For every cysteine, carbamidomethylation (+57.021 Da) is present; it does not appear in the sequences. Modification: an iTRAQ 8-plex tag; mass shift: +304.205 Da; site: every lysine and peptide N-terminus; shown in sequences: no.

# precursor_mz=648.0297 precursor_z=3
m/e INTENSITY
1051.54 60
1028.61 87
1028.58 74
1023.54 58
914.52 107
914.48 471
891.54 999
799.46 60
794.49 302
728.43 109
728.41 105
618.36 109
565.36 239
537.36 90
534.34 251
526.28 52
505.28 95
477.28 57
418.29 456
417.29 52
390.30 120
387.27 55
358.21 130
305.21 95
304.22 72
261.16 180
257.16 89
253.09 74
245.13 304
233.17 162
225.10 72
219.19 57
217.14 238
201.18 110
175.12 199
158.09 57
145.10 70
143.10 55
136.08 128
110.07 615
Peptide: LFYADHPFIFLVR
Confidence: 0.99
Precursor error: -7.5 ppm
Matched intensity: 77%
Protein match: Serpin H1 (Serpinh1, P19324)
Protein's organism: Mus musculus
Stretches of unproven order: F8-I9, L11-V12
Labelled peaks: y7 at 891.54, H immonium at 110.07, b5 at 914.48, b1 at 418.29, internal PF at 245.13, y6 at 794.49, y4 at 534.34, b2 at 565.36, y1 at 175.12, internal PFI at 358.21, Y immonium at 136.08, a1 at 390.30, b3 at 728.43, internal PFIFL at 618.36, tag ion at 305.21, internal PFIF at 505.28, a2 at 537.36, y2-NH3 at 257.16, y8 at 1028.61, b6 at 1051.54, b4 at 799.46, y1-NH3 at 158.09, y3 at 387.27, b6^2 at 526.28

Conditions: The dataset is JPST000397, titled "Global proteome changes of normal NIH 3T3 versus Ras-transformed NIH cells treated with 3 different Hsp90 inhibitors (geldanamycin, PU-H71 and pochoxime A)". The sample was taken from Mus musculus. Conditions of this sample: material: cultured fibroblast cells; time: 24 h treatment; medium: DMEM with 10% fetal bovine serum; mixed in run: normal NIH-3T3 and Ras-transformed NIH-3T3 cells treated with vehicle (DMSO), geldanamycin, PU-H71 or pochoxime A. Digestion was done with trypsin. Acquisition instrument: TripleTOF 5600.